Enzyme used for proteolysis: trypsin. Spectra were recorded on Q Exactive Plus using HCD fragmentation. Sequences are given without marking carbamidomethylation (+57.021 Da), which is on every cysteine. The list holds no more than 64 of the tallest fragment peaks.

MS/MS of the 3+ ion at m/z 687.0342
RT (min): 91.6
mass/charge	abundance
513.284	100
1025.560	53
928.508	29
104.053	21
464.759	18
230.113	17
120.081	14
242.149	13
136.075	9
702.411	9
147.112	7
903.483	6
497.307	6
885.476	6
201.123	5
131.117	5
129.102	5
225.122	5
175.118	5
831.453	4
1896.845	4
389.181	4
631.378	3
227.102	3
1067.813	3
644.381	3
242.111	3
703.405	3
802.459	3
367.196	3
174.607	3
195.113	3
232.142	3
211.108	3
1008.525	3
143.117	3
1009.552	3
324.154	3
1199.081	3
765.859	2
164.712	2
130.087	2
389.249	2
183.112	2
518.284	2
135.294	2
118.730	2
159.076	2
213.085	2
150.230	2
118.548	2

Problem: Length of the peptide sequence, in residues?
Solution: It has 19 residues.

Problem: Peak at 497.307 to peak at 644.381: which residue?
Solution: It works out to 147.074, which fits phenylalanine (F) (residue mass 147.068).

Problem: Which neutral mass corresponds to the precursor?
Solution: 2058.081 Da [(m/z − 1.00728) × 3].

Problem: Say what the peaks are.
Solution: immonium M (104.053), immonium F (120.081), int. SA (159.076), y1 (175.118), int. PP (195.113), b2-NH3 (225.122), int. PE (227.102), b2 (242.149), int. PPE (324.154), y3 (389.249), y8^2+ (464.759), b5 (497.307), y9^2+ (513.284), y4 (518.284), y5 (631.378), b6 (644.381), y6 (702.411), y7 (831.453), b9-H2O (885.476), b9 (903.483), y8 (928.508), y9-NH3 (1008.525), y9 (1025.560)

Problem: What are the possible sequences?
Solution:
1. LQVGVFSATMPPEALEITR: 99%